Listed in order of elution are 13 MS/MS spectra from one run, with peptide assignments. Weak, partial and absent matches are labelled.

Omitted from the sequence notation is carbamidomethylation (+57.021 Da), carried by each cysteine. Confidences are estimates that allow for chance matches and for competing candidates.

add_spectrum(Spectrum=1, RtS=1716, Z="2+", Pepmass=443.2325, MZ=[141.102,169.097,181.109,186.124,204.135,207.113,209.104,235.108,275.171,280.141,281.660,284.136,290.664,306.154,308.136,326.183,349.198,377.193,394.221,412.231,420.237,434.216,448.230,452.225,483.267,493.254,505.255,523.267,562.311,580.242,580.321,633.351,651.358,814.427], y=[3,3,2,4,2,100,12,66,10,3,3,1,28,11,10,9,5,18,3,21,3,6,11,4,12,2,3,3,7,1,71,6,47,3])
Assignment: AYAPAHAGK [very high]
Modified residues: none
Formula: C40H60N12O11
Mass error: -0.0 ppm
Share of listed intensity explained: 88%
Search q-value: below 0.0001
Precursor neutral mass: 884.450 Da
Fragment assignments: int. AP-CO = 141.102; int. AP = 169.097; int. AH-CO = 181.109; y2-H2O = 186.124; y2 = 204.135; a2 = 207.113; int. AH = 209.104; b2 = 235.108; y3 = 275.171; int. AHA = 280.141; y6²⁺ = 290.664; b6²⁺ = 306.154; y7²⁺ = 326.183; int. APAH = 377.193; y4-H2O = 394.221; y4 = 412.231; int. PAHAG = 434.216; y5 = 483.267; y6 = 580.321; y7 = 651.358; y8 = 814.427

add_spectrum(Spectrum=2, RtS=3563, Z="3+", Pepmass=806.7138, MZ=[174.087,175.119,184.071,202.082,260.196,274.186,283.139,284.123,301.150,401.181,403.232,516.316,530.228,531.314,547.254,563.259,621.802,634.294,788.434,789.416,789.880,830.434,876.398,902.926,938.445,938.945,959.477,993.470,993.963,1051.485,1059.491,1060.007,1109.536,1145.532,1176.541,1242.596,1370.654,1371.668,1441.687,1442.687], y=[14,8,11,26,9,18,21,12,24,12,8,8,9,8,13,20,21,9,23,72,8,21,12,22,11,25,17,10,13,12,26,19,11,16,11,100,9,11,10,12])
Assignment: NSVNQAPEHAQPGEEGQEIEVR [very high]
Modified residues: none
Formula: C99H156N32O39
Mass error: -0.5 ppm
Share of listed intensity explained: 71%
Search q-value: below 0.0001
Precursor neutral mass: 2417.120 Da
Fragment assignments: a2 = 174.087; y1 = 175.119; b2-H2O = 184.071; b2 = 202.082; y2 = 274.186; b3-H2O = 283.139; b3-NH3 = 284.123; b3 = 301.150; y3 = 403.232; y4 = 516.316; int. PEHAQ = 563.259; y11²⁺ = 621.802; y14²⁺ = 789.880; y7 = 830.434; y16²⁺ = 902.926; y17²⁺ = 938.445; y17²⁺ isotope = 938.945; y8 = 959.477; y18-H2O²⁺ = 993.470; y18-NH3²⁺ = 993.963; y19²⁺ = 1059.491; y10 = 1145.532; b11 = 1176.541; y11 = 1242.596; y12 = 1370.654; y12 isotope = 1371.668; y13 = 1441.687; y13 isotope = 1442.687

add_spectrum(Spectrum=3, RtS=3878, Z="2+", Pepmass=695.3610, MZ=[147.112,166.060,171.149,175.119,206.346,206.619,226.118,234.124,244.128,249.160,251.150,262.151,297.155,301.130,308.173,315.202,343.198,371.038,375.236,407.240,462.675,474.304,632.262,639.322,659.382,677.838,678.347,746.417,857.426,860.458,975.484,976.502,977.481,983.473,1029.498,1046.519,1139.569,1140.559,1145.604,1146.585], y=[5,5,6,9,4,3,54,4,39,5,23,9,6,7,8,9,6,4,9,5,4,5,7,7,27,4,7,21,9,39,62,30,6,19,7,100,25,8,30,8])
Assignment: GSVVADNSGQVLSR isolated at M+1 [high]
Modified residues: none
Formula: C56H97N19O22
Share of listed intensity explained: 66%
Precursor neutral mass: 1388.707 Da (M+1 peak)
Fragment assignments: y1 = 175.119; b3-H2O = 226.118; b3 = 244.128; y2 = 262.151; a4 = 315.202; b4 = 343.198; y3 = 375.236; y4 = 474.304; y6 = 659.382; y7 = 746.417; y8 = 860.458; y9 = 975.484; y10-NH3 = 1029.498; y10 = 1046.519; y11 = 1145.604

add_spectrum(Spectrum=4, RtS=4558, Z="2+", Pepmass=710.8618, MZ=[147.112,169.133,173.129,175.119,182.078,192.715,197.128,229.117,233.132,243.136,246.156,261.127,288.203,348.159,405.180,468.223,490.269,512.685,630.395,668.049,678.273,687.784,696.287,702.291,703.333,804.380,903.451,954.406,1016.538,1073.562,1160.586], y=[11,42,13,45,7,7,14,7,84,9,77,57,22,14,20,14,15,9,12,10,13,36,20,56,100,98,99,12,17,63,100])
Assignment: M(+15.99)LSGLVTPTSGDAR [very high]
Modified residues: oxidation on M1
Formula: C58H101N17O22S
Mass error: +4.4 ppm
Share of listed intensity explained: 71%
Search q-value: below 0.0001
Precursor neutral mass: 1419.709 Da
Fragment assignments: y1 = 175.119; b2-CH4SO = 197.128; a2 = 233.132; y2 = 246.156; b2 = 261.127; b3 = 348.159; b4 = 405.180; y7 = 703.333; y8 = 804.380; y9 = 903.451; y10 = 1016.538; y11 = 1073.562; y12 = 1160.586

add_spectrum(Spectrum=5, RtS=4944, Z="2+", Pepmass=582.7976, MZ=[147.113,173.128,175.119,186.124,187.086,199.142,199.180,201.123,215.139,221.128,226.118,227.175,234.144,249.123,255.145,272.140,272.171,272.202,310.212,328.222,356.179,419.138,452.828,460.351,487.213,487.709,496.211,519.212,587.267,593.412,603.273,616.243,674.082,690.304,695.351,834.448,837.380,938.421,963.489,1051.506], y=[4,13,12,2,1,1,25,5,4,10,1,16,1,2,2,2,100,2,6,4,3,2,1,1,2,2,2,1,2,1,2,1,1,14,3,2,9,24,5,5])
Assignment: ILTFSSEDPR [high] or LLTFSSEDPR [very low]
Mass alone cannot separate the I and L versions.
Modified residues: none
Formula: C51H81N13O18
Mass error: -1.4 ppm
Share of listed intensity explained: 80%
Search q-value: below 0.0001
Precursor neutral mass: 1163.581 Da
Fragment assignments for the leading candidate: y1 = 175.119; a2 = 199.180; int. LT = 215.139; int. TF-CO = 221.128; b2 = 227.175; int. TF = 249.123; y2-NH3 = 255.145; y2 = 272.171; b3-H2O = 310.212; b3 = 328.222; int. SSED = 419.138; y5 = 603.273; y6 = 690.304; y7 = 837.380; y8 = 938.421; y9 = 1051.506

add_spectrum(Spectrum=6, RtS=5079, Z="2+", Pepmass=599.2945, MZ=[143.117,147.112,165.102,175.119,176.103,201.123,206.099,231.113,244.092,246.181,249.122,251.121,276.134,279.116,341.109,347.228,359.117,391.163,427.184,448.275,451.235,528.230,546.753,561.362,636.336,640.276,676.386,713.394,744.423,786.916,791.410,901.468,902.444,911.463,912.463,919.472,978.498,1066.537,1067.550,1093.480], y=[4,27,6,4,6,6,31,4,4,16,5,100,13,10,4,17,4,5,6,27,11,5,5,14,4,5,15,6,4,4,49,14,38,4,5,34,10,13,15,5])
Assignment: MFQDDITTVK [very high]
Modified residues: none
Formula: C52H84N12O18S
Mass error: -0.2 ppm
Share of listed intensity explained: 75%
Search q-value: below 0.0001
Precursor neutral mass: 1196.574 Da
Fragment assignments: y1 = 147.112; int. TV = 201.123; int. QD = 244.092; y2 = 246.181; a2 = 251.121; int. FQ = 276.134; b2 = 279.116; y3 = 347.228; int. QDD = 359.117; int. FQD = 391.163; y4 = 448.275; y8-H2O²⁺ = 451.235; y5 = 561.362; y6 = 676.386; y7 = 791.410; y8-H2O = 901.468; y8-NH3 = 902.444; y8 = 919.472; y9 = 1066.537

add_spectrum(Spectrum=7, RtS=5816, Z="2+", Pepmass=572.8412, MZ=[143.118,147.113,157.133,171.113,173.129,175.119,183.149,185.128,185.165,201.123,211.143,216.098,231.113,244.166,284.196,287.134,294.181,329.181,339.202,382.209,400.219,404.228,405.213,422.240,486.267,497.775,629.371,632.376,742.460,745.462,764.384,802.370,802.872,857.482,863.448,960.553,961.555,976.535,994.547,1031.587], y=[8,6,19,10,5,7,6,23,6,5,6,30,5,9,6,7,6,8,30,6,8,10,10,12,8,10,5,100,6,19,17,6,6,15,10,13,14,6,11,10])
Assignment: IASQIPIQFK [low] or IASQIPLQFK [low]
Mass alone cannot separate the I and L versions.
Precursor neutral mass: 1143.668 Da
Fragment assignments for the leading candidate: y1 = 147.113; a2 = 157.133; int. IP-CO = 183.149; b2 = 185.128; int. IP = 211.143; int. SQ = 216.098; a3 = 244.166; int. ASQ = 287.134; y2 = 294.181; int. SQI = 329.181; int. QIP = 339.202; b4-H2O = 382.209; b4 = 400.219; y3-H2O = 404.228; y3-NH3 = 405.213; y3 = 422.240; y5 = 632.376; y6 = 745.462; y8 = 960.553; y8 isotope = 961.555; y9 = 1031.587
Likely interfering peptide: LSDDEYHDLQNVIR (3+, m/z 572.94): y1 = 175.119; b2 = 201.123; y5 = 629.371; y6 = 742.460; y7 = 857.482; y8 = 994.547

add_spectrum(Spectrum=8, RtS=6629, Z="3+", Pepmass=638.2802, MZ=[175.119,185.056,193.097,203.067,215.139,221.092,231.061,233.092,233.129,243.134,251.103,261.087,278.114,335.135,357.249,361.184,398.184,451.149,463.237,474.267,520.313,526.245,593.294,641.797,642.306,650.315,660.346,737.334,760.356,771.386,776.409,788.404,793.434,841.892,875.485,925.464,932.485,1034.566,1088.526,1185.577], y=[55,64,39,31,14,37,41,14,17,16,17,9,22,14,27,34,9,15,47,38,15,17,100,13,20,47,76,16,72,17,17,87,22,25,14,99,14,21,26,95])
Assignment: DDYGYNPYHQWLADR [very high]
Modified residues: none
Formula: C87H113N23O27
Mass error: +0.6 ppm
Share of listed intensity explained: 76%
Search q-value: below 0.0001
Precursor neutral mass: 1911.819 Da
Fragment assignments: y1 = 175.119; int. YG-CO = 193.097; a2 = 203.067; int. YG = 221.092; b2 = 231.061; int. YN = 278.114; int. GYN = 335.135; y3 = 361.184; int. PYH = 398.184; b4 = 451.149; y7²⁺ = 463.237; y4 = 474.267; int. PYHQ = 526.245; y9²⁺ = 593.294; y10-NH3²⁺ = 641.797; y10²⁺ = 650.315; y5 = 660.346; y12²⁺ = 760.356; y6 = 788.404; y13²⁺ = 841.892; y7 = 925.464; y8 = 1088.526; y9 = 1185.577

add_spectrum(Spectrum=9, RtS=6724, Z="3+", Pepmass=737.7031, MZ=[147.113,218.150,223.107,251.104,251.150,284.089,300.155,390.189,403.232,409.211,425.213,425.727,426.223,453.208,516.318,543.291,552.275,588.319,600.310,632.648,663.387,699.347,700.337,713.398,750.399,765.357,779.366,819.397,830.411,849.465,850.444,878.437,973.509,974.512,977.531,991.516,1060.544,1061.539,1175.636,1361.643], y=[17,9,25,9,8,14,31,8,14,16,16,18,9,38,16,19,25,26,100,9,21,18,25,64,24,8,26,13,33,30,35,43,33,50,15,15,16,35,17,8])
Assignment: DSLHVFLADEAYHIGPSPSR [high]
Modified residues: none
Formula: C99H147N27O31
Mass error: +5.3 ppm
Share of listed intensity explained: 47%
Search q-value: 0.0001
Precursor neutral mass: 2210.087 Da
Fragment assignments: int. LH = 251.150; int. LAD = 300.155; a4 = 425.213; y8²⁺ = 425.727; b4 = 453.208; y5 = 543.291; b5 = 552.275; y6 = 600.310; y17³⁺ = 632.648; b6 = 699.347; y13²⁺ = 700.337; y7 = 713.398; y15²⁺ = 830.411; y8 = 850.444; b12 = 1361.643

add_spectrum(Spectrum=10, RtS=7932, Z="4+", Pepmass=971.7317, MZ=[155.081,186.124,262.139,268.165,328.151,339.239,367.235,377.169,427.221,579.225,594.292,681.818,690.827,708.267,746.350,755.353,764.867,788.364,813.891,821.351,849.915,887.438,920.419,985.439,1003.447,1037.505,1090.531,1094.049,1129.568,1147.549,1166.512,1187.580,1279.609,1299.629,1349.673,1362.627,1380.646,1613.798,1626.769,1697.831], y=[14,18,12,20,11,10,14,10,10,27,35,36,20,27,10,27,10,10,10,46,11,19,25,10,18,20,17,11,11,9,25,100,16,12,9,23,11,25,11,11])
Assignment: TGETFHTASAYLTFVALGSMGKPTEVPGLVLESDDDK [high]
Modified residues: none
Formula: C172H267N41O59S
Mass error: +2.7 ppm
Share of listed intensity explained: 89%
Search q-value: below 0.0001
Precursor neutral mass: 3882.898 Da
Fragment assignments: int. PG = 155.081; int. GK = 186.124; y2 = 262.139; int. PGL = 268.165; b6-H2O²⁺ = 328.151; int. VPGL = 367.235; y3 = 377.169; int. PTEV = 427.221; y5 = 579.225; y11²⁺ = 594.292; b13-H2O²⁺ = 681.818; b13²⁺ = 690.827; y6 = 708.267; b14-H2O²⁺ = 755.353; b15²⁺ = 813.891; y7 = 821.351; y8 = 920.419; b10-H2O = 985.439; b10 = 1003.447; y20²⁺ = 1037.505; y10 = 1090.531; y21²⁺ = 1094.049; y22²⁺ = 1129.568; b11 = 1166.512; y11 = 1187.580; b12 = 1279.609; b25²⁺ = 1299.629; b13-H2O = 1362.627; b13 = 1380.646; y15 = 1613.798; b15 = 1626.769; b16 = 1697.831

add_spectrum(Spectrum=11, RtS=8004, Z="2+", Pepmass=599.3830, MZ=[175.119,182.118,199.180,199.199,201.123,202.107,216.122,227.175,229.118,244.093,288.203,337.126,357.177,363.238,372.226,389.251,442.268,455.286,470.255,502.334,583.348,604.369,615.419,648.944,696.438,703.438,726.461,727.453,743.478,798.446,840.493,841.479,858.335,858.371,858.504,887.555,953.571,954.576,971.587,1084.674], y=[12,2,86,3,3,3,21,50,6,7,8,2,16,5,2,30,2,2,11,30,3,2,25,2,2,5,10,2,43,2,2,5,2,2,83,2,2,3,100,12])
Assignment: LLLDQLITLR [very high]
Modified residues: none
Formula: C55H100N14O15
Mass error: +1.8 ppm
Share of listed intensity explained: 88%
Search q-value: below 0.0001
Precursor neutral mass: 1196.751 Da
Fragment assignments: y1 = 175.119; a2 = 199.180; int. LD-CO = 201.123; b2 = 227.175; int. LD = 229.118; int. DQ = 244.093; y2 = 288.203; int. LDQ = 357.177; y6-H2O²⁺ = 363.238; y3-NH3 = 372.226; y3 = 389.251; b4 = 455.286; y4 = 502.334; b5 = 583.348; y5 = 615.419; y6 = 743.478; y7-H2O = 840.493; y7-NH3 = 841.479; y7 = 858.504; y8-H2O = 953.571; y8 = 971.587; y9 = 1084.674

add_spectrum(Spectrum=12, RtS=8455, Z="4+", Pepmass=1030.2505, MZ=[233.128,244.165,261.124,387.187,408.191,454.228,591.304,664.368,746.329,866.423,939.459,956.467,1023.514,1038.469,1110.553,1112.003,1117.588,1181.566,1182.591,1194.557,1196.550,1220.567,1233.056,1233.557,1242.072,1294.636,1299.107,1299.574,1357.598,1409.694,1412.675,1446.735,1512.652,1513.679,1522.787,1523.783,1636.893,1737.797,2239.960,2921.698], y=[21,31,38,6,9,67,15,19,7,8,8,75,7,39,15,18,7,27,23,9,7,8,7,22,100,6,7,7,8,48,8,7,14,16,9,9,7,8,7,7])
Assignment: VGETPFDPLPGAIDLIPYFPELSHGVCGTGDSFETGTPK [high]
Modified residues: only the fixed ones
Formula: C187H277N43O60S
Mass error: +1.5 ppm
Share of listed intensity explained: 78%
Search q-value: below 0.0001
Precursor neutral mass: 4116.973 Da
Fragment assignments: int. PY-CO = 233.128; y2 = 244.165; int. PY = 261.124; b4 = 387.187; int. PYF = 408.191; int. PGAID = 454.228; b7 = 746.329; y8 = 866.423; b9 = 956.467; y10 = 1038.469; b11 = 1110.553; y21²⁺ = 1112.003; b12 = 1181.566; y12 = 1196.550; y23-H2O²⁺ = 1233.056; y23-NH3²⁺ = 1233.557; y23²⁺ = 1242.072; b24-H2O²⁺ = 1294.636; b14 = 1409.694; y26²⁺ = 1412.675; y15 = 1512.652; b15 = 1522.787; b15 isotope = 1523.783

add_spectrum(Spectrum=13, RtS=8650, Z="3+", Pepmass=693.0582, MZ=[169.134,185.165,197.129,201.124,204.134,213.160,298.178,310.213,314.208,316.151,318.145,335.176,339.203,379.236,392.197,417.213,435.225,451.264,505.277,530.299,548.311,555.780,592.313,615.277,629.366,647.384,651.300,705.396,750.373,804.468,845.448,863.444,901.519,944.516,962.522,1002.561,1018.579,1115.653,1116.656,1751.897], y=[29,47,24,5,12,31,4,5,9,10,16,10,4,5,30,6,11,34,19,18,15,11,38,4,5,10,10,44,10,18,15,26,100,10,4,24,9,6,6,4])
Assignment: IVTSFVTDVLTPVLSLGMGK [very high]
Modified residues: none
Formula: C95H161N21O28S
Mass error: -0.6 ppm
Share of listed intensity explained: 91%
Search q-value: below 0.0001
Precursor neutral mass: 2076.153 Da
Fragment assignments: int. PV-CO = 169.134; a2 = 185.165; int. PV = 197.129; int. VT = 201.124; y2 = 204.134; b2 = 213.160; int. TPV = 298.178; int. PVL = 310.213; b3 = 314.208; int. VTD = 316.151; y3-NH3 = 318.145; y3 = 335.176; y4 = 392.197; int. VTSF = 435.225; y9²⁺ = 451.264; y5 = 505.277; b5-H2O = 530.299; b5 = 548.311; y6 = 592.313; b6-H2O = 629.366; b6 = 647.384; y7 = 705.396; y8 = 804.468; b8-H2O = 845.448; b8 = 863.444; y9 = 901.519; b9-H2O = 944.516; b9 = 962.522; y10 = 1002.561; y11 = 1115.653; y11 isotope = 1116.656

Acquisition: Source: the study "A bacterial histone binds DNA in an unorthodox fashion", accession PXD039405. Experimental condition: organism: Bdellovibrio bacteriovorus; material: cells; extract: whole cell extract; method: Q Exactive, HCD, 120 min gradient. Digestion was done with trypsin. For these spectra the fragmentation method was HCD.